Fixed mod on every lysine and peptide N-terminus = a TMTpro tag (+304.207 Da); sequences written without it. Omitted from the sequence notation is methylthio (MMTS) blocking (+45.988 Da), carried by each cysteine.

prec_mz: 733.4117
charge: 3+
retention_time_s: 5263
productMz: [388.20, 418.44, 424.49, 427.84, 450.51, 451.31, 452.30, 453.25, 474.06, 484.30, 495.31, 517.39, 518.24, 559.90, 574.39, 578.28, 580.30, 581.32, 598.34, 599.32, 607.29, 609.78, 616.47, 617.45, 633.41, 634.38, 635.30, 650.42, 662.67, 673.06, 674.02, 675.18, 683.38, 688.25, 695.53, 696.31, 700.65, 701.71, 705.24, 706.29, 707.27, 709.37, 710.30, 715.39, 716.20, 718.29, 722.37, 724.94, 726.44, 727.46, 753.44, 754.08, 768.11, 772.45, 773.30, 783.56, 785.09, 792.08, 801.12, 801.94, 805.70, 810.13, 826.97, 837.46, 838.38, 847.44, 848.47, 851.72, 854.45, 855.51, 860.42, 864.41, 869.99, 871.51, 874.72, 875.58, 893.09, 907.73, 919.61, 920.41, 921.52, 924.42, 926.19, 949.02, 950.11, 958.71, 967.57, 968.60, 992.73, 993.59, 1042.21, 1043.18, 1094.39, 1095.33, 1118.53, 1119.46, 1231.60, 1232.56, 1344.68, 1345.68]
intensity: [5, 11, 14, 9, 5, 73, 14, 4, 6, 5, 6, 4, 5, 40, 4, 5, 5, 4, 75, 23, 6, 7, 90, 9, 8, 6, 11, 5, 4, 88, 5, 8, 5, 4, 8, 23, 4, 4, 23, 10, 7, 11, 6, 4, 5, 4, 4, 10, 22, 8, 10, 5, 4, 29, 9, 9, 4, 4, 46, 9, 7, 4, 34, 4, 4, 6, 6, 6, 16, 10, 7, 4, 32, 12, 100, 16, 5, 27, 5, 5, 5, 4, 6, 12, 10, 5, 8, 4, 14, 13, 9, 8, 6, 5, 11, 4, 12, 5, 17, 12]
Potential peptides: {"LSEPEEELLQQFK": "99%"}
Modified residues: only the fixed ones | Precursor error: +0.2 ppm | Bonds covered: 8 of 12 | From protein: Inner nuclear membrane protein Man1 (LEMD3, Q9Y2U8)
What each peak is: 451.31 y_1, 598.34 y_2, 726.44 y_3, 854.45 y_4, 427.84 y_4²⁺, 967.57 y_5, 847.44 y_11²⁺, 860.42 b_5, 1118.53 b_7, 559.90 b_7²⁺, 1231.60 b_8, 616.47 b_8²⁺, 1344.68 b_9, 673.06 b_9²⁺, 801.12 b_11²⁺, 874.72 b_12²⁺, 580.30 y_2-H2O, 709.37 y_3-NH3, 837.46 y_4-NH3, 452.30 y_1+i, 599.32 y_2+i, 710.30 y_3-NH3+i, 727.46 y_3+i, 855.51 y_4+i, 968.60 y_5+i, 1119.46 b_7+i, 1232.56 b_8+i, 1345.68 b_9+i

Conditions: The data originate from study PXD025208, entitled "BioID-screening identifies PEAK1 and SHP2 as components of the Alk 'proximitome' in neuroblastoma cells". The biological source of the sample is Homo sapiens. Experimental condition: strain: neuroblastoma cell line expressing inducible ALK-BirA*; material: cells; extract: streptavidin pull-down of biotinylated proteins. Protein digestion was performed with trypsin. Run on Orbitrap Fusion Lumos, fragmented with CID. Fragment m/z values are accurate only to about 0.5.